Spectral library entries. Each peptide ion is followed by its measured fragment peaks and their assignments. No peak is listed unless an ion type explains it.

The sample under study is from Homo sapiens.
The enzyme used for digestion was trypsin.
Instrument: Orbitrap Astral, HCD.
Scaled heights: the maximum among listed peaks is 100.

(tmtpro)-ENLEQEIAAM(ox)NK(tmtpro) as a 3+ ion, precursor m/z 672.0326
[305.2130,8] cleaved tag
[356.7042,21] y3++
[387.1516,8] internal EQE
[406.2631,8] a1
[434.2593,16] b1
[451.3176,12] y1
[547.3544,15] y2-H2O
[548.3000,46] b2
[565.3613,36] y2
[661.3798,48] b3
[712.4083,26] y3
[719.4343,35] y4-CH4SO
[762.4302,8] a4
[783.4333,18] y4
[790.4258,100] b4
[854.4711,15] y5
[918.4904,8] b5
[967.5505,13] y6
[1029.5172,10] b6-H2O
[1047.5254,78] b6
How sure: 0.99